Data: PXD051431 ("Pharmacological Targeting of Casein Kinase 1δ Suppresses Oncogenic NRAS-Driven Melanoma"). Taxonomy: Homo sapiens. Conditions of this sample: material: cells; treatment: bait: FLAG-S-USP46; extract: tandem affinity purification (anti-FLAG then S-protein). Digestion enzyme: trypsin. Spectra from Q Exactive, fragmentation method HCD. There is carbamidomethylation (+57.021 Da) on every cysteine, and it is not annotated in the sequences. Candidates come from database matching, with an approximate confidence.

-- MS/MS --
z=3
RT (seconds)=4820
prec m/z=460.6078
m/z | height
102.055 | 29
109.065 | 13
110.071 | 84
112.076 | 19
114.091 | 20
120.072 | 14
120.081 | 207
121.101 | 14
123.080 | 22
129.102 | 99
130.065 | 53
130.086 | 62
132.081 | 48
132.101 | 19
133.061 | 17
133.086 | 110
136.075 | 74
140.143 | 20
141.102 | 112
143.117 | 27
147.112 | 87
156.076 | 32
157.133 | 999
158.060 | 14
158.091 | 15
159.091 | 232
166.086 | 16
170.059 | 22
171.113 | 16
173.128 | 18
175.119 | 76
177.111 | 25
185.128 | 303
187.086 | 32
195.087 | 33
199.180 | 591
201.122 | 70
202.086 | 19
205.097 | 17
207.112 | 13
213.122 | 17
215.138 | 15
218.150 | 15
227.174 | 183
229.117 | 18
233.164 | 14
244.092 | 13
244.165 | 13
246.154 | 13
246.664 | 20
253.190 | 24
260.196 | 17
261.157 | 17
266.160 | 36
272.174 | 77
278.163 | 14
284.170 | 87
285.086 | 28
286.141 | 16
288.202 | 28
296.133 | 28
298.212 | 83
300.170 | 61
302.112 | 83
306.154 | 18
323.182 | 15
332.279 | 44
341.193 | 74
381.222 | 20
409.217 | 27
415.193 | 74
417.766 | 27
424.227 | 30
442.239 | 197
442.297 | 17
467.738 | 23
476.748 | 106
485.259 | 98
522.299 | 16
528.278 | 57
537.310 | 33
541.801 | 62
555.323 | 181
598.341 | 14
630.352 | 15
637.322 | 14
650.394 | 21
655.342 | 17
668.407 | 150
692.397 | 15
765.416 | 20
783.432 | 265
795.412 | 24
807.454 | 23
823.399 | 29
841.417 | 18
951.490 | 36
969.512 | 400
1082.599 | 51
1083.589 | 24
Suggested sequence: AIIIWDILTGHK (99%)
Precursor error: +3.1 ppm; Matched intensity: 75%; Bond coverage: 10 of 11; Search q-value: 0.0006; Protein's organism: Homo sapiens; Precursor neutral mass: 1378.802 Da; Termini: one end was not made by the enzyme
Fragment matches: 147.112 is y1 +K; 284.170 is y2 +H; 341.193 is y3 +G; 442.239 is y4 +T; 555.323 is y5 +L; 278.163 is y5++; 668.407 is y6 +I; 783.432 is y7 +D; 969.512 is y8 +W; 485.259 is y8++; 1082.599 is y9 +I; 541.801 is y9++; 598.341 is y10++ +I; 185.128 is b2 +AI; 298.212 is b3 +I; 129.102 is y1-H2O; 130.086 is y1-NH3; 266.160 is y2-H2O; 323.182 is y3-H2O; 424.227 is y4-H2O; 537.310 is y5-H2O; 650.394 is y6-H2O; 765.416 is y7-H2O; 476.748 is y8-NH3++; 157.133 is a2; 195.087 is internal GH; 199.180 is internal II-CO; 201.122 is internal DI-CO; 215.138 is internal LT; 227.174 is internal II; 229.117 is internal DI; 272.174 is internal IW-CO; 296.133 is internal TGH; 300.170 is internal IW; 302.112 is internal WD; 409.217 is internal LTGH; 415.193 is internal IWD; 528.278 is internal IIWD; 110.071 is H immonium; 159.091 is W immonium